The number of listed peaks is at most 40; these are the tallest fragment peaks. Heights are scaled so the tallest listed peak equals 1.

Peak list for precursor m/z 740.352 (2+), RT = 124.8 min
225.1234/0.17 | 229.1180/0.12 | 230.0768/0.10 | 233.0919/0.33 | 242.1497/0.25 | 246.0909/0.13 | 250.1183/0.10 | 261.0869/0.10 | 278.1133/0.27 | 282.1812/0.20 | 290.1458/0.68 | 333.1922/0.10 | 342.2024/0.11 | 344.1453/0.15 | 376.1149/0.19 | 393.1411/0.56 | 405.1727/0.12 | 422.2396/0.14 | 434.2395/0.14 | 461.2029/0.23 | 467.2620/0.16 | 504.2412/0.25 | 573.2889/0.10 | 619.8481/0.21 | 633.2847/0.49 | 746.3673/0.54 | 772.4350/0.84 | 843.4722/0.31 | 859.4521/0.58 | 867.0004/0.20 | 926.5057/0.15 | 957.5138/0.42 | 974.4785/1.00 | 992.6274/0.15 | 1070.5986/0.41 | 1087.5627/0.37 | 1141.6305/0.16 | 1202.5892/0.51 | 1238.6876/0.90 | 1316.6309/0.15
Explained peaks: int(DL) at 229.1180, int(ND) at 230.0768, a2 at 250.1183, b2-NH3 at 261.0869, b2 at 278.1133, y2 at 290.1458, int(LDL) at 342.2024, int(DLD) at 344.1453, b3-NH3 at 376.1149, b3 at 393.1411, y3 at 405.1727, y4 at 504.2412, y5 at 633.2847, y6 at 746.3673, y7 at 859.4521, y8 at 974.4785, y9 at 1087.5627, y10 at 1202.5892, y11 at 1316.6309
Candidate: YNDLDLLEVDDR
Posterior probability: 0.99
Intensity explained: 53%; Bonds covered: 10 of 11; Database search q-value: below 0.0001; Protein: Carbohydrate kinase, PfkB family (CT0976, Q8KDR9); Position in protein: 281-292; Species: Chlorobaculum tepidum; Measured neutral mass: 1478.689 Da
Probable co-eluting peptide: IQPALNAPAGLTWK (2+, m/z 740.42): b2 at 242.1497, y2 at 333.1922, y3 at 434.2395, y7 at 772.4350, y8 at 843.4722, y9 at 957.5138, y10 at 1070.5986, y11 at 1141.6305, y12 at 1238.6876

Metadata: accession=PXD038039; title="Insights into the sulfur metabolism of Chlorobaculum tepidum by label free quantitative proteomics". The sample material stems from Chlorobaculum tepidum TLS. Recorded for this sample: material: whole cell lysate; time: 40 hours post incubation. The digesting enzyme was trypsin. The fragments were produced by HCD.